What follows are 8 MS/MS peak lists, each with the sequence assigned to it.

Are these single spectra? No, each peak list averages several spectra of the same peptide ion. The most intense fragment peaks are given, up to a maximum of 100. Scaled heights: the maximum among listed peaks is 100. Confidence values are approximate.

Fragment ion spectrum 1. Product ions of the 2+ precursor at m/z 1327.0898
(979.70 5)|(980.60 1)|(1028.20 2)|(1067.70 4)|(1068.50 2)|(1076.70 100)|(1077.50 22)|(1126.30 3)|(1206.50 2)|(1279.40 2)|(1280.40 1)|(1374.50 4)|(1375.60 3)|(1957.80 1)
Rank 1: DATDVPPPPC[+57.0215]QTPAGPETEEEPYR (confidence 0.90)
Modified residues: carbamidomethylation on C10; Elemental formula: C113H169N29O43S; Calculated monoisotopic mass: 2652.1650 Da; Cleavages seen: 5 of 23
Fragment assignments: 1076.70 (y(19)++) | 979.70 (y(17)++) | 1374.50 (y(12)) | 1067.70 (y(19)-H2O++) | 1126.30 (y(20)++) | 1375.60 (y(12) M+1) | 1279.40 (b(12)) | 1206.50 (y(10)) | 1280.40 (b(12) M+1) | 1957.80 (y(17))

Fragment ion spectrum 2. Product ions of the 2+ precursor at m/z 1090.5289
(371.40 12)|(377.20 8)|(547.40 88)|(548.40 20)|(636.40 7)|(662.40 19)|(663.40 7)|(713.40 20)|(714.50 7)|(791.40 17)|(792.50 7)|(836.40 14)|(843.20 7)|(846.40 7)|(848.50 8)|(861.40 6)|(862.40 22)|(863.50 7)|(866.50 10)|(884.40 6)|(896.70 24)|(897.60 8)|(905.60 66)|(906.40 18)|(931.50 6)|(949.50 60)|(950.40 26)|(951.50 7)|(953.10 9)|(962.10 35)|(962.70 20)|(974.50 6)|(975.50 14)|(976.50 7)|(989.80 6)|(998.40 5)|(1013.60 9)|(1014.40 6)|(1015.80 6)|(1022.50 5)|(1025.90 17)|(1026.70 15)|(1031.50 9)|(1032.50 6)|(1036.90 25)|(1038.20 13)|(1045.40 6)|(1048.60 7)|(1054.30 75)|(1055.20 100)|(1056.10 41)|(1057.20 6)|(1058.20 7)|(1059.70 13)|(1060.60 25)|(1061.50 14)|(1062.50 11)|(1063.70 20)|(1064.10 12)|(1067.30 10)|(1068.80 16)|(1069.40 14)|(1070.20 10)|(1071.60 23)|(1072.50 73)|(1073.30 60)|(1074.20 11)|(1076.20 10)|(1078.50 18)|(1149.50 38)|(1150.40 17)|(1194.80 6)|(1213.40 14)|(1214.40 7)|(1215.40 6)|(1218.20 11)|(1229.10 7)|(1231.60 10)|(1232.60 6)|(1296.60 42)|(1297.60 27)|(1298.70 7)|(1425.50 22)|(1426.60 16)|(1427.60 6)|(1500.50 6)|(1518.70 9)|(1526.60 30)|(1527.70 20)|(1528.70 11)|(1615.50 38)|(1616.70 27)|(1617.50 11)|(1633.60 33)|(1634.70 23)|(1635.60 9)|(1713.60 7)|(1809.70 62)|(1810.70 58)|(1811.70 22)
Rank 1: EKLPWTEFAESAEDGLTTR (confidence 0.99)
Modified residues: none; Elemental formula: C96H146N24O34; Calculated monoisotopic mass: 2179.0433 Da; Cleavages seen: 14 of 18
Fragment assignments: 547.40 (y(5)) | 905.60 (y(16)++) | 1809.70 (y(16)) | 949.50 (y(9)) | 1810.70 (y(16) M+1) | 1296.60 (y(12)) | 1149.50 (y(11)) | 962.10 (y(17)++) | 1633.60 (b(14)) | 1526.60 (y(14)) | 1297.60 (y(12) M+1) | 950.40 (y(9) M+1) | 1634.70 (b(14) M+1) | 1425.50 (y(13)) | 862.40 (y(8)) | 1527.70 (y(14) M+1) | 713.40 (y(13)++) | 548.40 (y(5) M+1) | 662.40 (y(6)) | 1078.50 (y(10)) | 1150.40 (y(11) M+1) | 1025.90 (y(18)++) | 791.40 (y(7)) | 1426.60 (y(13) M+1) | 1213.40 (b(10)-H2O) | 371.40 (b(3)) | 1231.60 (b(10)) | 866.50 (b(7)-H2O) | 953.10 (b(17)++ or y(17)-H2O++) | 1031.50 (b(8)) | 1518.70 (b(13)) | 1013.60 (b(8)-H2O) | 377.20 (y(3)) | 792.50 (y(7) M+1) | 863.50 (y(8) M+1) | 663.40 (y(6) M+1) | 636.40 (b(5)-H2O) | 931.50 (y(9)-H2O) | 884.40 (b(7)) | 1032.50 (b(8) M+1) | 1232.60 (b(10) M+1) | 1500.50 (b(13)-H2O)

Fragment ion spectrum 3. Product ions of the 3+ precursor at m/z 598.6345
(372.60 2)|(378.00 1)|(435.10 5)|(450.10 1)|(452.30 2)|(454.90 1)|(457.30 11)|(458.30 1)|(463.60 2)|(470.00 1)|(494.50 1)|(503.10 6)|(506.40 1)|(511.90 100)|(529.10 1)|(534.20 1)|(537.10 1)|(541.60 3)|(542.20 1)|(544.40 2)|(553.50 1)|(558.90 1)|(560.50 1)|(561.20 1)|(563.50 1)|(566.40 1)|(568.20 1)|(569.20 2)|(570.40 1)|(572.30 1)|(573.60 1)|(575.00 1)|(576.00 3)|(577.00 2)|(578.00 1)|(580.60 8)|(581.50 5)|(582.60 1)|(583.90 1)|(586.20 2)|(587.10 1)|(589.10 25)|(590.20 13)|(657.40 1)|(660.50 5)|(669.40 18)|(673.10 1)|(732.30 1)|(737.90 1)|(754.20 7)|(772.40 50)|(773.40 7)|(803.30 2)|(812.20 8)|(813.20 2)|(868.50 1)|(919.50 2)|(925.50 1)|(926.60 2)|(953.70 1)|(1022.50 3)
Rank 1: GGREESGVPGPNSLPANR (confidence 0.99)
Modified residues: none; Elemental formula: C73H120N26O27; Calculated monoisotopic mass: 1792.8816 Da; Cleavages seen: 4 of 17
Fragment assignments: 511.90 (y(10)++) | 772.40 (b(8)) | 669.40 (b(14)++) | 457.30 (y(4)) | 773.40 (b(8) M+1) | 660.50 (b(14)-H2O++) | 1022.50 (y(10)) | 926.60 (b(10)) | 569.20 (b(12)++) | 458.30 (y(4) M+1)

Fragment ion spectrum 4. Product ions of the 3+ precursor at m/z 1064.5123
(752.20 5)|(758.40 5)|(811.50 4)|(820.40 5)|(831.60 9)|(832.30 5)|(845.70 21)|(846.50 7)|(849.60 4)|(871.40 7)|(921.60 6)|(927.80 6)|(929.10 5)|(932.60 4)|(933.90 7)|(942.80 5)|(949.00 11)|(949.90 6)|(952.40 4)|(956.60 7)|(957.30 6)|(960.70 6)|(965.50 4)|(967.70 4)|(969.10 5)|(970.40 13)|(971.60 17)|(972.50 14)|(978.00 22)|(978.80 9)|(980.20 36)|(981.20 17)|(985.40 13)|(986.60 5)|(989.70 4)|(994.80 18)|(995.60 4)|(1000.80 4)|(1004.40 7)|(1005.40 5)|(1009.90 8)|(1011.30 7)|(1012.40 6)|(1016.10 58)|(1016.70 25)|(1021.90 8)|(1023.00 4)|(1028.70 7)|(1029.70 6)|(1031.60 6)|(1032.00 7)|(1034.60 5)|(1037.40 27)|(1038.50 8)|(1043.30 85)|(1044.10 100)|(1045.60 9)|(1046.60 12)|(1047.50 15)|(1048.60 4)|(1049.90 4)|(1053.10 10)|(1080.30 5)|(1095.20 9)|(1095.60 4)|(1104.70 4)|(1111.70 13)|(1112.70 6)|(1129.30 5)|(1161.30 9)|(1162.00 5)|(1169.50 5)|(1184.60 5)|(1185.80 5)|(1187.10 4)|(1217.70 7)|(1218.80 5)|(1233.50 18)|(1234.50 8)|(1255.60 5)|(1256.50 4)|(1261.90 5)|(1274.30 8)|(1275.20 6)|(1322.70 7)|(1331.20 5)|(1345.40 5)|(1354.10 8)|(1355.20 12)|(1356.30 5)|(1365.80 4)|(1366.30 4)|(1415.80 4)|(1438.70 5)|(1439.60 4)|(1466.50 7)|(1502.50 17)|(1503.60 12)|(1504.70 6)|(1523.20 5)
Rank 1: FLSHC[+57.0215]LLVTLAC[+57.0215]HHPGDFTPAM[+15.9949]HASLDK (confidence 0.99)
Modified residues: carbamidomethylation on C5, carbamidomethylation on C12 and oxidation on M22; Elemental formula: C141H215N39O40S3; Calculated monoisotopic mass: 3190.5151 Da; Cleavages seen: 12 of 27
Fragment assignments: 980.20 (b(17)++) | 978.00 (y(26)+++) | 845.70 (b(14)++) | 1233.50 (y(11)) | 1502.50 (y(14)) | 1111.70 (y(20)++) | 985.40 (y(9)) | 970.40 (b(8)) | 1503.60 (y(14) M+1) | 949.00 (y(25)+++) | 1161.30 (y(21)++) | 1095.20 (b(19)-H2O++) | 1354.10 (y(24)++) | 1274.30 (y(23)++) | 1234.50 (y(11) M+1) | 986.60 (y(9) M+1) | 758.40 (b(6)) | 1184.60 (b(10)) | 1255.60 (b(11)) | 1256.50 (b(11) M+1)

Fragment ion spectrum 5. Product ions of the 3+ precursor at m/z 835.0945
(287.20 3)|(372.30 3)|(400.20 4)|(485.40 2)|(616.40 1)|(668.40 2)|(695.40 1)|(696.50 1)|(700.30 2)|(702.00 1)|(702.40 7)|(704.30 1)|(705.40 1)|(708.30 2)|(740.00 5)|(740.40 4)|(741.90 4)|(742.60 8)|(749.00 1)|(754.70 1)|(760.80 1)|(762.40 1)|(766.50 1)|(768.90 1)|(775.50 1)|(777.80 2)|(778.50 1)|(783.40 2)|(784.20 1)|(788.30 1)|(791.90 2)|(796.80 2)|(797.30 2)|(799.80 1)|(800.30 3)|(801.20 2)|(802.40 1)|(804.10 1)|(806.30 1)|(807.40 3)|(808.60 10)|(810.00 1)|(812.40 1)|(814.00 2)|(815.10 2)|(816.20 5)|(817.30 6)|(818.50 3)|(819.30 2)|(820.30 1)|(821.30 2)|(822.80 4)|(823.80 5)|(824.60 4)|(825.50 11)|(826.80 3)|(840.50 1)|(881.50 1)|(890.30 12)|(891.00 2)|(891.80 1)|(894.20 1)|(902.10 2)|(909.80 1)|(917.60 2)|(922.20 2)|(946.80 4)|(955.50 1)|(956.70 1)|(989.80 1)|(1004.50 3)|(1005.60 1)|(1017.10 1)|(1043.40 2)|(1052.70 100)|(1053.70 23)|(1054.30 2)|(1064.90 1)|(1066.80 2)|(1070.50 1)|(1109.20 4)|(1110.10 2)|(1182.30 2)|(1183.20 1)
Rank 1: DGNLPDIVNSGSLHEFLVNLHGR (confidence 0.99)
Modified residues: none; Elemental formula: C109H171N33O35; Calculated monoisotopic mass: 2502.2615 Da; Cleavages seen: 5 of 22
Fragment assignments: 1052.70 (y(19)++) | 890.30 (y(16)++) | 808.60 (y(7)) | 1109.20 (y(20)++) | 400.20 (b(4)) | 946.80 (y(17)++) | 807.40 (b(8)-NH3) | 372.30 (a(4)) | 287.20 (b(3))

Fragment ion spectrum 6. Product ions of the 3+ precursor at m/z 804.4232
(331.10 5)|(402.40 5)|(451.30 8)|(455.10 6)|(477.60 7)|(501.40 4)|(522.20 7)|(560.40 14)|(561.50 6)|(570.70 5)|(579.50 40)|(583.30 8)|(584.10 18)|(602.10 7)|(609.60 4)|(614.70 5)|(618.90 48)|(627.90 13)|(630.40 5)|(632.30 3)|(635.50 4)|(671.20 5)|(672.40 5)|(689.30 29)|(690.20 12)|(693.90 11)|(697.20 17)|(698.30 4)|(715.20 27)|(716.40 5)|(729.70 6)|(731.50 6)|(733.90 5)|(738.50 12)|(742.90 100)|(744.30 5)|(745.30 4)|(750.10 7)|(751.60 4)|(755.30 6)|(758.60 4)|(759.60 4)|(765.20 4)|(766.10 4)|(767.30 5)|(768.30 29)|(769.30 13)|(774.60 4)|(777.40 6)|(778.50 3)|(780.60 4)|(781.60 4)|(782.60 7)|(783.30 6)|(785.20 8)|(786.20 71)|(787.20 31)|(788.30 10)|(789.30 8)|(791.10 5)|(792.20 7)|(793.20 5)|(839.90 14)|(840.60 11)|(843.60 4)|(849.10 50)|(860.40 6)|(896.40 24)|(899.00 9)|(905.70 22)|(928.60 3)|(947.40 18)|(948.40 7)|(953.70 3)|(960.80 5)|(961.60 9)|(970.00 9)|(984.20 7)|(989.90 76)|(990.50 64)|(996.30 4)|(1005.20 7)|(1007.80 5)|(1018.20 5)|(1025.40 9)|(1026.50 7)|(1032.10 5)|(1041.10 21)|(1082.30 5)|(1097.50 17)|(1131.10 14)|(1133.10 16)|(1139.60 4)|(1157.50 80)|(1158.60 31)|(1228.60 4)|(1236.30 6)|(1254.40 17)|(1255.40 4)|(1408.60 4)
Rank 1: ETELELAPAAGTAPLSETEVALAK (confidence 0.99)
Modified residues: none; Elemental formula: C105H175N25O39; Calculated monoisotopic mass: 2410.2479 Da; Cleavages seen: 13 of 23
Fragment assignments: 1157.50 (y(11)) | 786.20 (b(7)) | 849.10 (y(18)++) | 618.90 (b(13)-H2O++) | 579.50 (y(11)++) | 1158.60 (y(11) M+1) | 787.20 (b(7) M+1) | 768.30 (b(7)-H2O) | 715.20 (b(6)) | 896.40 (y(19)-H2O++) | 905.70 (y(19)++) | 1041.10 (b(21)++) | 584.10 (b(5)-H2O) | 947.40 (y(9)) | 697.20 (b(6)-H2O) | 1254.40 (b(13)) | 1097.50 (b(22)++) | 1133.10 (b(23)++) | 839.90 (y(18)-H2O++) | 627.90 (b(13)++) | 769.30 (b(7)-H2O M+1) | 840.60 (b(17)++ or y(18)-NH3++) | 693.90 (y(14)++) | 1025.40 (b(10)) | 970.00 (y(20)++) | 948.40 (y(9) M+1) | 602.10 (b(5)) | 860.40 (y(8)) | 455.10 (b(4)-H2O) | 614.70 (y(12)++) | 331.10 (y(3)) | 630.40 (y(6)) | 1255.40 (b(13) M+1) | 1139.60 (y(11)-H2O) | 1228.60 (y(12)) | 698.30 (b(6)-H2O M+1)

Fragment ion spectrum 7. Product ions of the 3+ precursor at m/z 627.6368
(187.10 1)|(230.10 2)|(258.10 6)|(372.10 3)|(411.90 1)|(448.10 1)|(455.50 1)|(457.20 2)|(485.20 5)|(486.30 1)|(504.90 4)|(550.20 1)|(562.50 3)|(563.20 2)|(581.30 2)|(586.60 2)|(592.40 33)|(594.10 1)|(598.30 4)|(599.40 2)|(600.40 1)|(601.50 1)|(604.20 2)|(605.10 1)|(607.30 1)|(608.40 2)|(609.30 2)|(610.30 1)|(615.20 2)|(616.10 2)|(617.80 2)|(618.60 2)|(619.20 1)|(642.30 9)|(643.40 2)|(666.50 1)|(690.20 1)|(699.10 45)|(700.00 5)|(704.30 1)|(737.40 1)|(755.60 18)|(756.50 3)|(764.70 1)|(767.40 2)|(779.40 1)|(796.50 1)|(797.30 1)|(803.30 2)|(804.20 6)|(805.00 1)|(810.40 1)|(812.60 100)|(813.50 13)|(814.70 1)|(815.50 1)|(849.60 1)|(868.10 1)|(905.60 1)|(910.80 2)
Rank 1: AWNLIC[+57.0215]DVSREEFNK (confidence 0.99)
Modified residues: carbamidomethylation on C6; Elemental formula: C82H125N23O26S; Calculated monoisotopic mass: 1879.8887 Da; Cleavages seen: 7 of 14
Fragment assignments: 812.60 (y(13)++) | 699.10 (y(11)++) | 755.60 (y(12)++) | 642.30 (y(10)++) | 258.10 (b(2)) | 485.20 (b(4)) | 504.90 (y(8)++) | 598.30 (b(5)) | 372.10 (b(3)) | 562.50 (y(9)++) | 604.20 (y(14)+++) | 486.30 (b(4) M+1)

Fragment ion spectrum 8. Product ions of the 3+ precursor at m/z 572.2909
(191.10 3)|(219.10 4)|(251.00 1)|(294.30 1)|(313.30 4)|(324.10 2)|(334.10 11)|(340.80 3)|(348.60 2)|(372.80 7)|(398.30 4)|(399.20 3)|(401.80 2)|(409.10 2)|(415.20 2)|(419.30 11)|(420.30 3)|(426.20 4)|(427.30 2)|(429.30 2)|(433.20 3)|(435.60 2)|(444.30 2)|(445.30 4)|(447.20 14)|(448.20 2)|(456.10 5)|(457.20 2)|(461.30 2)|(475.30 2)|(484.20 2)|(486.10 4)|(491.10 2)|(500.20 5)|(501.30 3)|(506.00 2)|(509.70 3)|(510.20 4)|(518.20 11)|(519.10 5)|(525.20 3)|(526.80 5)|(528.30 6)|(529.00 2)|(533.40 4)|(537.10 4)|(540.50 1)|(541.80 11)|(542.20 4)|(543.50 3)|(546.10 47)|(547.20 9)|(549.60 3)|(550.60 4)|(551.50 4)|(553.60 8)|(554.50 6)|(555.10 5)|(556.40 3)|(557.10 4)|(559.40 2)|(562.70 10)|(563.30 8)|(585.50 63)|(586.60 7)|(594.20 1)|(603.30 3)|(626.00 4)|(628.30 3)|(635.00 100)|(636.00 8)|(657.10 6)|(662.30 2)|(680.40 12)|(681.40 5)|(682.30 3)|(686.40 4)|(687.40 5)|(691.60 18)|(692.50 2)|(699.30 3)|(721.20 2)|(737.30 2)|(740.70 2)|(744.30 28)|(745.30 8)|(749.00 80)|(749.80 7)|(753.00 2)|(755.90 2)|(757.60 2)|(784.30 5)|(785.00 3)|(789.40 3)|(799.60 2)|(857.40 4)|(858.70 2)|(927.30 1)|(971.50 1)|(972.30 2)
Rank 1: FADIVPTNIPHM[+15.9949]TSR (confidence 0.99)
Modified residues: oxidation on M12; Elemental formula: C75H119N21O23S; Calculated monoisotopic mass: 1713.8508 Da; Cleavages seen: 7 of 14
Fragment assignments: 635.00 (y(11)++) | 749.00 (y(13)++) | 585.50 (y(10)++) | 546.10 (b(5)) | 744.30 (y(6)) | 691.60 (y(12)++) | 447.20 (b(4)) | 334.10 (b(3)) | 547.20 (b(5) M+1) | 745.30 (y(6) M+1) | 510.20 (y(4)) | 219.10 (b(2)) | 857.40 (y(7)) | 603.30 (b(11)++) | 191.10 (a(2)) | 448.20 (b(4) M+1)

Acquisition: Taxon: Rattus norvegicus. Ion dissociation was performed by CID. The fragment scans are low resolution (about ±0.5 m/z).